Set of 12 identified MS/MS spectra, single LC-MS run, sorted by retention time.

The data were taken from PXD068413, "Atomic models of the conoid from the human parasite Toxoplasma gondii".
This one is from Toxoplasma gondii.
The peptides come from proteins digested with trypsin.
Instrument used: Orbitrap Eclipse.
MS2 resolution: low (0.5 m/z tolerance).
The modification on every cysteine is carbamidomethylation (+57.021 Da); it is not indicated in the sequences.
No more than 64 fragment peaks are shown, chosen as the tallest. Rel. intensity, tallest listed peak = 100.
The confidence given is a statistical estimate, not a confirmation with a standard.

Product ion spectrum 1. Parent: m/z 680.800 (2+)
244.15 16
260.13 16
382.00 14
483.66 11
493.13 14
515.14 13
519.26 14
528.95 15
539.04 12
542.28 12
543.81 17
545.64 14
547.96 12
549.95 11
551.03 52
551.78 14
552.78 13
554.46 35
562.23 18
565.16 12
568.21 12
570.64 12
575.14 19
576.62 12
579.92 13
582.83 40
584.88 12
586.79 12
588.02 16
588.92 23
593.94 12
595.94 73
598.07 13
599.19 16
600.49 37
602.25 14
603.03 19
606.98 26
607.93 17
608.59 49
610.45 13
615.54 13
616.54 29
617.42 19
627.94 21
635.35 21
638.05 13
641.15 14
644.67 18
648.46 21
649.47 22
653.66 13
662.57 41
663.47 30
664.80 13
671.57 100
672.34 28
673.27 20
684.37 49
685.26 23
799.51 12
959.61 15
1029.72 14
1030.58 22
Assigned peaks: 260.13 -> b3 | 551.03 -> y10(2+) | 562.23 -> b6 | 671.57 -> precursor-H2O(2+) | 684.37 -> y6 | 685.26 -> y6 iso1 | 799.51 -> y7 | 1030.58 -> y9
Shortlist:
1. SATAACDPSTSHR	secure
Calculated mass: 1359.5837 Da

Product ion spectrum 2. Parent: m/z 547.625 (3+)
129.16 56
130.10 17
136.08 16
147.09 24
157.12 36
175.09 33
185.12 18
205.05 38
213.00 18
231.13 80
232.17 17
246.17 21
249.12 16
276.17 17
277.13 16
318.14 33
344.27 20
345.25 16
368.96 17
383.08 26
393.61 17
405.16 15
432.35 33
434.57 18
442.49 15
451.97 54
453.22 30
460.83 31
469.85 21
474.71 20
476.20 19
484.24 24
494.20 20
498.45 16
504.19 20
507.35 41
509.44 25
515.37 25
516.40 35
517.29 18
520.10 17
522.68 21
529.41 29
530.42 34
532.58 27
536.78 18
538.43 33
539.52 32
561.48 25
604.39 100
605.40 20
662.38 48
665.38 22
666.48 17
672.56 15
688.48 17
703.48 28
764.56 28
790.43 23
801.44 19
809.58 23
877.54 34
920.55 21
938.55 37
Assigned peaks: 129.16 -> y1-H2O | 147.09 -> y1 | 213.00 -> b4(2+) | 276.17 -> y2 | 383.08 -> b8(2+) | 405.16 -> y3 | 460.83 -> b10-H2O(2+) | 469.85 -> b10(2+) | 476.20 -> y4 or y15(3+) | 604.39 -> y6 | 605.40 -> y6 iso1 | 665.38 -> b7 | 703.48 -> y7 | 764.56 -> b8 | 790.43 -> y8 | 877.54 -> y9 | 920.55 -> b10-H2O | 938.55 -> b10
Shortlist:
1. KSHAALGVSSVGAAEEK	secure
Calculated mass: 1639.8529 Da

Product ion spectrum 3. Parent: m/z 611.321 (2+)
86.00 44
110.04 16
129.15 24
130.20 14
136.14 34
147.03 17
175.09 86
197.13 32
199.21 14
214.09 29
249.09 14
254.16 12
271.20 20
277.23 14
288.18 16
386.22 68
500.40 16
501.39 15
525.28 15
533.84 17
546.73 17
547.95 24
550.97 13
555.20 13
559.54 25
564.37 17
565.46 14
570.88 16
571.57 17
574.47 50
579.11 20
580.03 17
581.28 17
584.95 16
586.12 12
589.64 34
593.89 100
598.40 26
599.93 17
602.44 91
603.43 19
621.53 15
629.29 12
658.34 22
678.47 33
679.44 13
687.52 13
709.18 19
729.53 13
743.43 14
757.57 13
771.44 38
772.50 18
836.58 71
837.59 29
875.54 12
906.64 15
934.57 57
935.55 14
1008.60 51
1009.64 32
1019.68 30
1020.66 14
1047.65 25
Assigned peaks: 86.00 -> L/I immonium | 136.14 -> Y immonium | 175.09 -> y1 | 197.13 -> b2-NH3 | 214.09 -> b2 | 254.16 -> b3-NH3 | 271.20 -> b3 | 288.18 -> y2 | 386.22 -> b4 | 564.37 -> y4 | 602.44 -> precursor-H2O(2+) | 621.53 -> y5 | 658.34 -> b8 | 678.47 -> y6 | 679.44 -> y6 iso1 | 743.43 -> a9 | 771.44 -> b9 | 772.50 -> b9 iso1 | 836.58 -> y8 | 837.59 -> y8 iso1 | 934.57 -> b10 | 935.55 -> b10 iso1 | 1008.60 -> y10 | 1009.64 -> y10 iso1 | 1047.65 -> b11
Shortlist:
1. GRGDGTGGLYIR	secure
Calculated mass: 1220.6262 Da

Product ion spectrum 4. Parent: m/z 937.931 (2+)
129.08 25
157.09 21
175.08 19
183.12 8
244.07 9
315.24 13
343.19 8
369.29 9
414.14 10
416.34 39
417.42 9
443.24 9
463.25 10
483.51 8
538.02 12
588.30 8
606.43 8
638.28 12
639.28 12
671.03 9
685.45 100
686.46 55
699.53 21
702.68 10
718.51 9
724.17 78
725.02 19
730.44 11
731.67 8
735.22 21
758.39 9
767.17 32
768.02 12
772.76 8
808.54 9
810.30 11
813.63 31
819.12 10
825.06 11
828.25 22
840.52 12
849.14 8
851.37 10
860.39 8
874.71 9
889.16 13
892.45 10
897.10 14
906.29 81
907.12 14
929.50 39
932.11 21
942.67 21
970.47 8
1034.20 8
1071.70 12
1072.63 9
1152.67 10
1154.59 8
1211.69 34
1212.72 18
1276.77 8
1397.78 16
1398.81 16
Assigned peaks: 129.08 -> a2 | 157.09 -> b2 | 175.08 -> y1 | 315.24 -> a4 | 343.19 -> b4 | 414.14 -> b5 | 416.34 -> y3 | 417.42 -> y3 iso1 | 443.24 -> a6 | 588.30 -> y5 | 638.28 -> y11(2+) | 685.45 -> y6 | 686.46 -> y6 iso1 | 730.44 -> b15(2+) | 767.17 -> y14(2+) | 813.63 -> y7 | 860.39 -> y16(2+) | 942.67 -> y8 | 1071.70 -> y9 | 1072.63 -> y9 iso1
Shortlist:
1. GVADAGEGM(ox)EEKPGDIQR	secure
Calculated mass: 1873.8476 Da

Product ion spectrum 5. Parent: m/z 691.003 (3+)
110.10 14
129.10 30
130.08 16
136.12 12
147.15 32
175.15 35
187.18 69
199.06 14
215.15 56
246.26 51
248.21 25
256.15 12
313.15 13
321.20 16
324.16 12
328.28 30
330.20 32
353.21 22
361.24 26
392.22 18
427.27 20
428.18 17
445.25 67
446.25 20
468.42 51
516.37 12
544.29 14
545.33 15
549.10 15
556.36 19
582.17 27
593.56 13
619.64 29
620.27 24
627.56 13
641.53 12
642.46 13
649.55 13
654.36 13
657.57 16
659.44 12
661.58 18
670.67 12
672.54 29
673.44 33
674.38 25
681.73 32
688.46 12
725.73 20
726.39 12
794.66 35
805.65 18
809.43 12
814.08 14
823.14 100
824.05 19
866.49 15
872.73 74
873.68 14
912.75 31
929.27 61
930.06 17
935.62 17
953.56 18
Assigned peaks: 110.10 -> H immonium | 129.10 -> y1-H2O | 147.15 -> y1 | 187.18 -> a2 | 215.15 -> b2 | 248.21 -> y2 | 328.28 -> b3 | 427.27 -> b4 | 468.42 -> y8(2+) | 549.10 -> y15(3+) | 582.17 -> y16(3+) | 657.57 -> y18(3+) | 661.58 -> y12(2+) | 725.73 -> y13(2+) | 794.66 -> y14(2+) | 823.14 -> y15(2+) | 872.73 -> y16(2+) | 912.75 -> b17(2+) | 929.27 -> y17(2+) | 935.62 -> y8
Shortlist:
1. TLLVGHEAEADSRDEAETK	secure
Calculated mass: 2069.9865 Da

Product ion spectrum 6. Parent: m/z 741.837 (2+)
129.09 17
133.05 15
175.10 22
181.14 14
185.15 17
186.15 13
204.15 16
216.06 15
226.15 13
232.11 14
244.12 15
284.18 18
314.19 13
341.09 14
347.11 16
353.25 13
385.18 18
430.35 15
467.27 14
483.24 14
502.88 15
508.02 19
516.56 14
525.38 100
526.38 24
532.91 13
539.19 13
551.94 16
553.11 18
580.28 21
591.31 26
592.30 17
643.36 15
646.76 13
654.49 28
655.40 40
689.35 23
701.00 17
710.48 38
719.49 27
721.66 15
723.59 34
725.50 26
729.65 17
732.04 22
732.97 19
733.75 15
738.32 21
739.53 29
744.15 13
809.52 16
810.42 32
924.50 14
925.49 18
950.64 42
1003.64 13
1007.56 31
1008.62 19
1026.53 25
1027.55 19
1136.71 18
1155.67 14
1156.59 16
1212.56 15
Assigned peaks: 175.10 -> y1 | 232.11 -> y2 | 347.11 -> b3 | 525.38 -> y5 | 526.38 -> y5 iso1 | 654.49 -> y6 | 725.50 -> y7 | 950.64 -> y9 | 1007.56 -> y10 | 1008.62 -> y10 iso1 | 1136.71 -> y11
Shortlist:
1. DACEGPQAEPPVGR	secure
Calculated mass: 1481.6569 Da

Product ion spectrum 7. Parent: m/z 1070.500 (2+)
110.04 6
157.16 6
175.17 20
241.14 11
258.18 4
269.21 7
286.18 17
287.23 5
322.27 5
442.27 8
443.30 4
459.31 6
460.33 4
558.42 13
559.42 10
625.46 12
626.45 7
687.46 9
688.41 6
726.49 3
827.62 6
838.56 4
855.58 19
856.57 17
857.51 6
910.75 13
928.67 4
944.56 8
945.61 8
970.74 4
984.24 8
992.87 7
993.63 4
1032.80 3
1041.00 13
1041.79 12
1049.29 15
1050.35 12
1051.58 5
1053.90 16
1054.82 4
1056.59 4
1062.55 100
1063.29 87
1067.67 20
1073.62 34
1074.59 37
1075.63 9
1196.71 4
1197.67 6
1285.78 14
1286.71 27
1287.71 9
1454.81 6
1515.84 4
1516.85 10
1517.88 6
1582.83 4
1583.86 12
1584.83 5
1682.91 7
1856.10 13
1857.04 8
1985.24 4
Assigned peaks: 110.04 -> H immonium | 157.16 -> y1-H2O | 175.17 -> y1 | 258.18 -> a2 | 269.21 -> b2-NH3 | 286.18 -> b2 | 322.27 -> y2 | 442.27 -> y3-NH3 | 459.31 -> y3 | 558.42 -> y4 | 625.46 -> b5 | 687.46 -> y5 | 726.49 -> b6 | 827.62 -> a7 | 838.56 -> b7-NH3 | 855.58 -> b7 | 944.56 -> y7 | 992.87 -> y16(2+) | 1056.59 -> y8-NH3 | 1067.67 -> b9 | 1073.62 -> y8 | 1196.71 -> b10 | 1285.78 -> y10 | 1515.84 -> y12 | 1582.83 -> b13
Shortlist:
1. REPLETEPDEQEEVHFR	secure
Calculated mass: 2138.9869 Da

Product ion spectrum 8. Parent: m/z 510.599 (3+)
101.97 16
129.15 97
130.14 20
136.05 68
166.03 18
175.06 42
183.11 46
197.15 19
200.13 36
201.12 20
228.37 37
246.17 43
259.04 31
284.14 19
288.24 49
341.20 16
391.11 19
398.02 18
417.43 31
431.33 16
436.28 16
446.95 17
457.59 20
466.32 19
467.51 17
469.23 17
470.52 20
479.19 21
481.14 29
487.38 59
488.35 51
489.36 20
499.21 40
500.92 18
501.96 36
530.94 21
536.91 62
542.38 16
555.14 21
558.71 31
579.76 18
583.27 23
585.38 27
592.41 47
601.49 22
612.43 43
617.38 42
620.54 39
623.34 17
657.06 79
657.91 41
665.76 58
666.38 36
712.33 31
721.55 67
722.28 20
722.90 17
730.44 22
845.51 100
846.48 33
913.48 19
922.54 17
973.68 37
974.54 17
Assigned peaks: 175.06 -> y1 | 183.11 -> b2-NH3 | 200.13 -> b2 | 288.24 -> y2 | 417.43 -> y3 | 457.59 -> b8(2+) | 487.38 -> y8(2+) | 488.35 -> y4 | 489.36 -> y4 iso1 | 536.91 -> y9(2+) | 601.49 -> y10(2+) | 617.38 -> y5 | 665.76 -> y11(2+) | 730.44 -> y6 | 845.51 -> y7 | 846.48 -> y7 iso1 | 913.48 -> b8 | 973.68 -> y8 | 974.54 -> y8 iso1
Shortlist:
1. AQEEVKDLEAELR	secure
Calculated mass: 1528.7733 Da

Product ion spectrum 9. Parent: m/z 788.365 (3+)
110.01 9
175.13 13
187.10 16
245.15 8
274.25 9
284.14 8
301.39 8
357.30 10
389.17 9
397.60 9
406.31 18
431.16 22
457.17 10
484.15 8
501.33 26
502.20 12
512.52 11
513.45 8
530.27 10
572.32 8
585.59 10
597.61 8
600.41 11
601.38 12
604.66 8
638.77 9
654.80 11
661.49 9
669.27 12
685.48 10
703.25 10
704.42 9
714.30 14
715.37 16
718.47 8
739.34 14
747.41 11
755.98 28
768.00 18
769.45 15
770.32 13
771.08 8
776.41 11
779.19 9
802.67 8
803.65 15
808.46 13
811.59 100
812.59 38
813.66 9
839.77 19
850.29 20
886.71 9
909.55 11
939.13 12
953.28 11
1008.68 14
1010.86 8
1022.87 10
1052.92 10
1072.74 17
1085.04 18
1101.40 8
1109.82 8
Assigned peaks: 175.13 -> y1 | 187.10 -> b2 | 274.25 -> y2 | 406.31 -> y7(2+) | 431.16 -> b4 | 501.33 -> y4 | 530.27 -> b5 | 600.41 -> y5 | 601.38 -> b6 | 703.25 -> b16(2+) | 714.30 -> y6 | 768.00 -> b17-H2O(2+) | 802.67 -> y16(2+) | 811.59 -> y7 | 812.59 -> y7 iso1 | 1072.74 -> y10 | 1101.40 -> b12-H2O
Shortlist:
1. ADEDVAGTSTGDATGGM(ox)PNVNLVR	secure
Calculated mass: 2362.0707 Da

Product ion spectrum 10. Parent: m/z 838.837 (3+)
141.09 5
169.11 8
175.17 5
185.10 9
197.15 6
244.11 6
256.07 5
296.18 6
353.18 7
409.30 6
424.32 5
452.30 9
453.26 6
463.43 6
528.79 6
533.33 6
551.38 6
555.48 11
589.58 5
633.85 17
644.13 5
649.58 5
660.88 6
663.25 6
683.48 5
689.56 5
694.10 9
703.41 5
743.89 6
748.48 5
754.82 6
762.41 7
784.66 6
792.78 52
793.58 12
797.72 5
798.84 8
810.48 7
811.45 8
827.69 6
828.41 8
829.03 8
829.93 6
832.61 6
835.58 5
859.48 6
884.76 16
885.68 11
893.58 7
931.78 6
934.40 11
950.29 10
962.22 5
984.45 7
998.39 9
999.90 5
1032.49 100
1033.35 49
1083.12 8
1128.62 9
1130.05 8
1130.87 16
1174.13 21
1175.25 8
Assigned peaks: 141.09 -> a2 | 169.11 -> b2 | 175.17 -> y1 | 256.07 -> b3 | 353.18 -> b4 | 452.30 -> b5 | 633.85 -> b14-H2O(2+) or b14-NH3(2+) | 743.89 -> y14(2+) | 792.78 -> y15(2+) | 884.76 -> y17(2+) | 934.40 -> y18(2+) | 1032.49 -> y20(2+) | 1130.05 -> y22(2+) | 1174.13 -> y23(2+)
Shortlist:
1. APSPVPVVLAPPTGPAPQIAILRPR	probable
Calculated mass: 2513.4846 Da

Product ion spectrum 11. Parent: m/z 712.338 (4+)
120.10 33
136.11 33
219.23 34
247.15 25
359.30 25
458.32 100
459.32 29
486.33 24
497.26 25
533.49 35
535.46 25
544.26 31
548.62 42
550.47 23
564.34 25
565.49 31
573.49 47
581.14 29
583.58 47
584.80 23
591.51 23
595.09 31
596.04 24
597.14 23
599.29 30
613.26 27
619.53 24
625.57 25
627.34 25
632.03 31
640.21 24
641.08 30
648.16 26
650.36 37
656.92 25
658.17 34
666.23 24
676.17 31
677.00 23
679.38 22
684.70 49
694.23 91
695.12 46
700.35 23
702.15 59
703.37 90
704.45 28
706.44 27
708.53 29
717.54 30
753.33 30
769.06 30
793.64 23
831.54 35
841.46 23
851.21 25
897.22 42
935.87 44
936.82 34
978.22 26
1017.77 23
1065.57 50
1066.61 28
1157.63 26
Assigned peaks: 120.10 -> F immonium | 219.23 -> a2 | 247.15 -> b2 | 458.32 -> y4 | 459.32 -> y4 iso1 | 533.49 -> y9(2+) | 573.49 -> y5 | 702.15 -> y6 | 831.54 -> y7 | 841.46 -> b7 | 1065.57 -> y9 | 1066.61 -> y9 iso1
Shortlist:
1. FVATFM(ox)QEGELLVNSVSM(ox)EEDPSVR	probable
Calculated mass: 2845.3150 Da

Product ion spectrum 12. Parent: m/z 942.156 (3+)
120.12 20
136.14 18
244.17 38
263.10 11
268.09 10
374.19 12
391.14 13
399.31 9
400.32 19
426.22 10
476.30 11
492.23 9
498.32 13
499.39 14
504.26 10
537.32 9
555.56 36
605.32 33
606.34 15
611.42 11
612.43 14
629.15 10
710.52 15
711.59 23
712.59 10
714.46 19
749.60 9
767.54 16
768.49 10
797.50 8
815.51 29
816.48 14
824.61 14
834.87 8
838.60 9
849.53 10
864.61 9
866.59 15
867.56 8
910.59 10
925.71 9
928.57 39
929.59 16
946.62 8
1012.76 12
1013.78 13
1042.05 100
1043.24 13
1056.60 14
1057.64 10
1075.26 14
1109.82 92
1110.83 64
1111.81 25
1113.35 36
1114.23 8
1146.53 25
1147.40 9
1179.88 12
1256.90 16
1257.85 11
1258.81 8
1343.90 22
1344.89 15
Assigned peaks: 120.12 -> F immonium | 136.14 -> Y immonium | 244.17 -> y2 | 400.32 -> y4 | 476.30 -> b4 | 499.39 -> y5 | 555.56 -> y11(2+) | 605.32 -> b5 | 606.34 -> b5 iso1 | 612.43 -> y6 | 629.15 -> y12(2+) | 711.59 -> y7 | 712.59 -> y7 iso1 | 797.50 -> b7-H2O | 815.51 -> b7 | 816.48 -> b7 iso1 | 824.61 -> y8 | 849.53 -> b14-H2O(2+) | 910.59 -> b8-H2O | 925.71 -> y9 | 928.57 -> b8 | 929.59 -> b8 iso1 | 1012.76 -> y10 | 1056.60 -> b9 | 1109.82 -> y11 | 1256.90 -> y12 | 1257.85 -> y12 iso1 | 1343.90 -> y13 | 1344.89 -> y13 iso1
Shortlist:
1. LSQM(ox)EPLLQM(ox)DYSFPSTIVLVGVPK	secure
Calculated mass: 2823.4438 Da